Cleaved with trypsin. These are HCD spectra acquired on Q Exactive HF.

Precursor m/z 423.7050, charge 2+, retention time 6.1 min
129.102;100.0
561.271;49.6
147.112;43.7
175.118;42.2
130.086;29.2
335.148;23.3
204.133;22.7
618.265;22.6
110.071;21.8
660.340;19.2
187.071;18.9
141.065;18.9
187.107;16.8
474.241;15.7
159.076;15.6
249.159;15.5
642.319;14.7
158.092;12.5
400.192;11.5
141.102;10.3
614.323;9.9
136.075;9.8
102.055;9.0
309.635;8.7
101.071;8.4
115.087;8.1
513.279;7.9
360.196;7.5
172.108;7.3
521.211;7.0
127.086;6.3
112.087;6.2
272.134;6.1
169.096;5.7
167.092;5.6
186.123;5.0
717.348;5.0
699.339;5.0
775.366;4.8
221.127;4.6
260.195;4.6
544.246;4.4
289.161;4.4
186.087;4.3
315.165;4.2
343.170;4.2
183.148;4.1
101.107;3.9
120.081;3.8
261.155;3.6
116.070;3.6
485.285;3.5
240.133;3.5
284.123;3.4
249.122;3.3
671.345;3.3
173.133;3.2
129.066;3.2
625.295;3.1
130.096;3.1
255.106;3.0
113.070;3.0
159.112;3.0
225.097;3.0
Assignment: ADVSNANR - confident
Calculated monoisotopic mass: 845.3991 Da
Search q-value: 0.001
Neutral mass: 845.395 Da
Stretches of unproven order: none
Peaks accounted for:
- 561.271: y5
- 175.118: y1
- 660.340: y6
- 187.071: b2
- 474.241: y4
- 159.076: a2
- 158.092: y1-17
- 360.196: y3
- 112.087: R-17 immonium
- 272.134: y2-17
- 775.366: y7
- 544.246: y5-17
- 289.161: y2
- 343.170: y3-17